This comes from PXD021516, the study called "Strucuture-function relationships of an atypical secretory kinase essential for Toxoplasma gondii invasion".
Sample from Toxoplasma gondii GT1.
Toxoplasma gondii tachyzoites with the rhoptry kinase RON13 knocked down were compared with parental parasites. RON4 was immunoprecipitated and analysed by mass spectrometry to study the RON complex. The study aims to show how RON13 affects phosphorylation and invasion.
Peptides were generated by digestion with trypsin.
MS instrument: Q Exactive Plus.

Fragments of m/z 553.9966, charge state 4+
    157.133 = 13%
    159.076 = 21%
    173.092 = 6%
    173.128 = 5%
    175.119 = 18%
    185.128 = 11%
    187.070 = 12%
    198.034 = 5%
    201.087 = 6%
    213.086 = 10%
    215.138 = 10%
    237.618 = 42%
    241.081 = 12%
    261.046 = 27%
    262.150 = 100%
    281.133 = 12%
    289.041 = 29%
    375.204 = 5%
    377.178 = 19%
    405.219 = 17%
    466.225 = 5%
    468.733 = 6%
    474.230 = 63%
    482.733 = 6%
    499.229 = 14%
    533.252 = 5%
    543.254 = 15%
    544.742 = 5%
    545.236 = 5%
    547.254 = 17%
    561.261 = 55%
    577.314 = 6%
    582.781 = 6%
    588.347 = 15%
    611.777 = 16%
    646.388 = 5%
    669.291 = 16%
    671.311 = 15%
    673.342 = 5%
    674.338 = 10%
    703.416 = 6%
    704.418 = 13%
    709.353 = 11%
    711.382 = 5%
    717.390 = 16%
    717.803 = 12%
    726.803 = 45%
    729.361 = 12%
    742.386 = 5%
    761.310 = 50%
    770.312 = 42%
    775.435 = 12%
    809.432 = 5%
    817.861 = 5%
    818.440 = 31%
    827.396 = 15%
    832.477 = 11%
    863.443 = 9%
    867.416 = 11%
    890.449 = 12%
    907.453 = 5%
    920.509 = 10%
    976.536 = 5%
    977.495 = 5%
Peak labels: 175.119 y1 +R | 262.150 y2 +S | 377.178 y3 +D | 474.230 y4 +P | 237.618 y4^2 | 561.261 y5 +S | 281.133 y5^2 | 674.338 y6 +L | 543.254 b5 | 671.311 b6 +Q | 827.396 b8 +VG | 482.733 b9^2 +H | 547.254 b10^2 +E | 611.777 b11^2 +E | 669.291 b12^2 +D | 726.803 b13^2 +D | 770.312 b14^2 +S | 717.803 b13-H2O^2 | 761.310 b14-H2O^2 | 817.861 b15-H2O^2 | 159.076 int EG-CO | 187.070 int EG | 213.086 int PD
Peptide: REEGAQVGHEEDDSLSPDSR
Probability correct: 99%
Close rivals: nothing close
Mods: none | Chemical formula: C87H137N29O39 | Monoisotopic mass: 2211.9628 Da | Explained intensity: 60% | Bonds covered: 14 of 19 | Measured neutral mass: 2211.957 Da | Order not fixed by the main ion series: R1-A5, V7-G8